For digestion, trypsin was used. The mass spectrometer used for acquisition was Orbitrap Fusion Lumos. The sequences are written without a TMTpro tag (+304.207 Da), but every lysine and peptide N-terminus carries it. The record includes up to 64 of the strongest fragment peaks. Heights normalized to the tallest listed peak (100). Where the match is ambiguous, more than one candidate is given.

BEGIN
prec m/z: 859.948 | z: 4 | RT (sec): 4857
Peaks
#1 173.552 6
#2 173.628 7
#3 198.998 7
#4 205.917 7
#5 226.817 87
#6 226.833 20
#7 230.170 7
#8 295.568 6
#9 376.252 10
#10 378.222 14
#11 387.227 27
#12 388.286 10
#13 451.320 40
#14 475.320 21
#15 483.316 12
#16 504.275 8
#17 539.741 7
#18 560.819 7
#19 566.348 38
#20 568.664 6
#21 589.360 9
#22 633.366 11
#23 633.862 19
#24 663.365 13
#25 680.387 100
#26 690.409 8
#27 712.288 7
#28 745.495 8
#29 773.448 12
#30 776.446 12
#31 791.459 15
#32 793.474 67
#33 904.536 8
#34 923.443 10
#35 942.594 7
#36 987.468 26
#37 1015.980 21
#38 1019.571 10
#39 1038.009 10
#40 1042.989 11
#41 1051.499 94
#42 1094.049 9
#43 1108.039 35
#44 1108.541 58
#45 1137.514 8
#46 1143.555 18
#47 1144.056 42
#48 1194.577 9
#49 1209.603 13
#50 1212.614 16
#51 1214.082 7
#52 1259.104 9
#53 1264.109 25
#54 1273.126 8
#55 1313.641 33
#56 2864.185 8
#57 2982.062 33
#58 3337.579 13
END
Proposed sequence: AVNTTLN[+0.9840]GGEQWMHEGAIATGTVINDK (confidence 99%)
Calculated mass: 3435.7590 Da | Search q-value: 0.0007 | Observed mass: 3435.763 Da | Residues whose order the peaks leave open: G8-E15, T20-T22
Annotated peaks:
376.252	b1
451.320	y1
475.320	b2
566.348	y2
589.360	b3
663.365	y3-NH3
680.387	y3
690.409	b4
773.448	b5-H2O
776.446	y4-NH3
791.459	b5
793.474	y4
904.536	b6
987.468	b15++
1015.980	b16++
1019.571	b7
1042.989	b17-NH3++
1051.499	b17++
1108.039	b18++
1108.541	b18++ isotope
1143.555	b19++
1144.056	y18-NH3++
1209.603	y20++
1214.082	b21-NH3++
1264.109	b22-H2O++
1273.126	b22++
1313.641	b23-H2O++